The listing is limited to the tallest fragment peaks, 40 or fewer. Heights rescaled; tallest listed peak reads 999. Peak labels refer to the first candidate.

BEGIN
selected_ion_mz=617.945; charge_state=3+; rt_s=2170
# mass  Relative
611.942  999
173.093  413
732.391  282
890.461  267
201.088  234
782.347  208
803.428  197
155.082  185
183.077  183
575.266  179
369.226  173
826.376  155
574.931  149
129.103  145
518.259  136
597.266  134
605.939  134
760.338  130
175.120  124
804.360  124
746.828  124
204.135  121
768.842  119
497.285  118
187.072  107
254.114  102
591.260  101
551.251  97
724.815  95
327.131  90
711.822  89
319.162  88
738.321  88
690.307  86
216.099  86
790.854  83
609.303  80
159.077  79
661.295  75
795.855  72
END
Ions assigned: 175.120 y1 +R, 369.226 y3 +PP, 497.285 y4 +Q, 661.295 y14++, 711.822 y15++ +T, 790.854 y17++ +GT, 826.376 y18++ +A, 551.251 y18+++, 574.931 y19+++ +A, 201.088 b2 +EA, 782.347 y17-NH3++, 183.077 b2-H2O, 254.114 b3-H2O, 173.093 a2, 611.942 parent-H2O+++, 159.077 internal-GT, 216.099 internal-GTG, 575.266 y19+++ isotope
Peptide call: EAAGTTAAAGTGGATEQPPR and a calcium ion in place of two protons (+37.947 Da), position not fixed by the fragments [0.40]; alternatively something unlisted [0.60]

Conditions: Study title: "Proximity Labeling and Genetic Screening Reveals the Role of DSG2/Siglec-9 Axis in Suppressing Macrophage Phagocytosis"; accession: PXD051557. This one is from Homo sapiens. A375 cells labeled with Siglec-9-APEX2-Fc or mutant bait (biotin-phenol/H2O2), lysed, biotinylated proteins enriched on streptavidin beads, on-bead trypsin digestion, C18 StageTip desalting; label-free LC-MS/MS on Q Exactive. The sample: strain: A375 melanoma cell line; material: cells; extract: streptavidin enrichment of biotinylated proteins. Proteins were digested with trypsin. The spectra come from Q Exactive, and fragmentation was by HCD.